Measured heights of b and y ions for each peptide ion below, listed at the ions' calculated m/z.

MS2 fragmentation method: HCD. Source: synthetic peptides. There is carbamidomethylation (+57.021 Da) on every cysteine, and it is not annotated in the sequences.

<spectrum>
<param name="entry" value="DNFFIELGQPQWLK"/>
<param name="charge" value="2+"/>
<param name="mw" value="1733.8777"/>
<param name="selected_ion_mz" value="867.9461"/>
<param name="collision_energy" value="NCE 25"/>
<mz>147.113 230.077 260.197 377.146 446.276 524.214 637.298 671.388 766.341 856.468 969.552 1098.594 1211.678 1358.747</mz>
<intensity>18 36 13 82 17 51 22 83 23 100 57 89 69 33</intensity>
<ion>"y1" "b2" "y2" "b3" "y3" "b4" "b5" "y5" "b6" "y7" "y8" "y9" "y10" "y11"</ion>
</spectrum>

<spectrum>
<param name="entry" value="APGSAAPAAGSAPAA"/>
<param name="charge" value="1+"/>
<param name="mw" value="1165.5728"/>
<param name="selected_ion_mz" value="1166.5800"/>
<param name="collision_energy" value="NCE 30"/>
<mz>258.145 313.151 384.188 455.225 552.278 623.315 694.352 712.362 751.373 838.405 909.442</mz>
<intensity>35 21 73 100 27 49 45 91 19 26 64</intensity>
<ion>"y3" "b4" "b5" "b6" "b7" "b8" "b9" "y9" "b10" "b11" "b12"</ion>
</spectrum>

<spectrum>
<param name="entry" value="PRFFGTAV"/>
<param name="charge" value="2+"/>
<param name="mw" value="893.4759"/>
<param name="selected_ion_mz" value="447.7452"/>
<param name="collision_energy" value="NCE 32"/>
<mz>118.086 189.123 254.161 274.653 290.171 303.163 353.687 389.206 401.230 548.298 605.319 706.367 777.404 797.430</mz>
<intensity>100 59 28 1 1 5 6 3 9 16 51 88 66 3</intensity>
<ion>"y1" "y2" "b2" "b4^2+" "y3" "b5^2+" "b6^2+" "b7^2+" "b3" "b4" "b5" "b6" "b7" "y7"</ion>
</spectrum>